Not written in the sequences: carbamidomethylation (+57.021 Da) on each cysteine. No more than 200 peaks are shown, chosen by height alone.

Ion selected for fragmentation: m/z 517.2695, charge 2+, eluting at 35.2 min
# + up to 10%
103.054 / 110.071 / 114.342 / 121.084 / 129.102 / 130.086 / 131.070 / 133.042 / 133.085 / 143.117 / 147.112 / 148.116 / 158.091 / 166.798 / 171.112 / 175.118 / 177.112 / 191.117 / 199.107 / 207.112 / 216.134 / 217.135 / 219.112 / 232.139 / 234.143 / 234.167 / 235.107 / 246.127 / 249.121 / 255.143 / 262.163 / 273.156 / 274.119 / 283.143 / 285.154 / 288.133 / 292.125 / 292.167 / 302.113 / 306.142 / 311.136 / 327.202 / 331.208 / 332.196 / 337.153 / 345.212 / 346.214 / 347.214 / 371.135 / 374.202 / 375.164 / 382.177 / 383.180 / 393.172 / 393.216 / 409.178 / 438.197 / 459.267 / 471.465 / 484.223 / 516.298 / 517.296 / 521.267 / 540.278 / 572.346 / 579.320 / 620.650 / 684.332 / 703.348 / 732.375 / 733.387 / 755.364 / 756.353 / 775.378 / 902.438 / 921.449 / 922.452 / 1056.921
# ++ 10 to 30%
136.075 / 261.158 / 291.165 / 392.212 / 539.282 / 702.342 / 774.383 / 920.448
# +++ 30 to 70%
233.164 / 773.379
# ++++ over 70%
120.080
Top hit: IFAYFTGSK
Match probability: 99%
Modified residues: none
Cleavages seen: 8 of 8
Protein match: Thioredoxin domain-containing protein 17 (TXNDC17, Q9BRA2)
Species: Homo sapiens
Assignments:
immonium F: 120.080
immonium F isotope: 121.084
y1-H2O: 129.102
y1-NH3: 130.086
immonium Y: 136.075
y1: 147.112
y1 isotope: 148.116
int FA-CO: 191.117
int AY-CO: 207.112
y2-H2O: 216.134
int FA: 219.112
a2: 233.164
y2: 234.143
a2 isotope: 234.167
int AY: 235.107
int FT: 249.121
b2: 261.158
b2 isotope: 262.163
y3-H2O: 273.156
int YF-CO: 283.143
int FTG-H2O: 288.133
y3: 291.165
y3 isotope: 292.167
int FTG: 306.142
int YF: 311.136
b3: 332.196
y4-H2O: 374.202
int FAY: 382.177
int FAY isotope: 383.180
y4: 392.212
int FTGS: 393.172
y4 isotope: 393.216
y5-H2O: 521.267
y5: 539.282
y6-H2O: 684.332
y6: 702.342
y6 isotope: 703.348
y7-H2O: 755.364
y7-NH3: 756.353
y7: 773.379
y7 isotope: 774.383
y8-H2O: 902.438
y8: 920.448
y8 isotope: 921.449
y8 2nd isotope: 922.452

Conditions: Sample from Homo sapiens. Experimental condition: run type: fraction series; strain: HCCLM3; material: cells; health: hepatocellular carcinoma; method: Q Exactive, data-dependent LC-MS/MS. How were the ions fragmented? By HCD.